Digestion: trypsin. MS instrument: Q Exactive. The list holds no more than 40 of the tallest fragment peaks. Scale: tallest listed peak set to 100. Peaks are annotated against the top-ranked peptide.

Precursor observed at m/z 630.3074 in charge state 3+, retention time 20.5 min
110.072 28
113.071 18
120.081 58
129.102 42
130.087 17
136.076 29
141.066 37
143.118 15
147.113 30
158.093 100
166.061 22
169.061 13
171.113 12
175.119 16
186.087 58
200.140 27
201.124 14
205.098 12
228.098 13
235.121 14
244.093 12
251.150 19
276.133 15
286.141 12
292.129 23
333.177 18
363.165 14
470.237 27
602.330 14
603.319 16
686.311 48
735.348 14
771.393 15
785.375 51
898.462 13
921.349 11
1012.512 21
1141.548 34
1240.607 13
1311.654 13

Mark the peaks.
147.113 y1
333.177 y3
470.237 y4
686.311 y6
785.375 y7
898.462 y8
1012.512 y9
1141.548 y10
1240.607 y11
1311.654 y12
186.087 b2
129.102 y1-H2O
130.087 y1-NH3
169.061 b2-NH3
158.093 a2
143.118 internal-AV-CO
171.113 internal-AV
205.098 internal-GF
244.093 internal-EN
276.133 internal-GFA
292.129 internal-SGF
363.165 internal-SGFA
110.072 imm(H)
120.081 imm(F)

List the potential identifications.
- NATSGFAVENIVSEHGEK, 99%

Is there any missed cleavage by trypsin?
No.

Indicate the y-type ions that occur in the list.
y1, y3, y4, y6, y7, y8, y9, y10, y11 and y12.